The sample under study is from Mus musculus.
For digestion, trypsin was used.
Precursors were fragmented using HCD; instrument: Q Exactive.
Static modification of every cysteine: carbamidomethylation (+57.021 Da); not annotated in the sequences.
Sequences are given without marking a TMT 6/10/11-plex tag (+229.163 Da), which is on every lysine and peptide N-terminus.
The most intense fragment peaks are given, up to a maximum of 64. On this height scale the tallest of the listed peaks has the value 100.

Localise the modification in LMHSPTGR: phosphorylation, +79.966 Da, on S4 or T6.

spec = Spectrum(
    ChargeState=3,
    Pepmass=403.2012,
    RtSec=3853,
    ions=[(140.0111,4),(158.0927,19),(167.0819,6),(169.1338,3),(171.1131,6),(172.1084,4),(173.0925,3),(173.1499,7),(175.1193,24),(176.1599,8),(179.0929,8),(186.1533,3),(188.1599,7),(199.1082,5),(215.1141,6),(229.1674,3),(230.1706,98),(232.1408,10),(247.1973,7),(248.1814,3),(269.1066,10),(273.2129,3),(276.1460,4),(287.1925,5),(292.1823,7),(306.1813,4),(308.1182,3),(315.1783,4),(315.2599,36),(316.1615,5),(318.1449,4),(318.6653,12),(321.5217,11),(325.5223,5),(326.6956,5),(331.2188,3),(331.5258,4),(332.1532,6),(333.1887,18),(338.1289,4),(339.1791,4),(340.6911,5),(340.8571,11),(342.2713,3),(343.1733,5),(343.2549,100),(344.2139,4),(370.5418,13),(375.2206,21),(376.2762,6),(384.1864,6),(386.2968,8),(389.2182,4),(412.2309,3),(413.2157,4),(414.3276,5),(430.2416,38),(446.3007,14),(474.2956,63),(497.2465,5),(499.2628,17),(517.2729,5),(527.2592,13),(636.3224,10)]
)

Ion evidence (y3 at 333.1887 and y4 at 430.2416) fits S4, not T6. site: S4 | peptide: LMHS(ph)PTGR.

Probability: 99%
Labelled peaks: 343.2549: b1 | 230.1706: tag ion | 474.2956: b2 | 430.2416: y4 | 315.2599: a1 | 175.1193: y1 | 158.0927: y1-17 | 333.1887: y3 | 499.2628: y5-98 | 446.3007: a2 | 370.5418: parent-98^3+ | 318.6653: y6-98^2+ | 636.3224: y6-98 | 269.1066: MH internal | 232.1408: y2 | 215.1141: y2-17 | 384.1864: y7-98^2+ | 171.1131: PT-28 internal | 340.6911: b4-98^2+ | 316.1615: y3-17 | 199.1082: PT internal | 413.2157: y4-17 | 389.2182: b5-98^2+ | 315.1783: y3-18 | 306.1813: b3^2+ | 412.2309: y4-18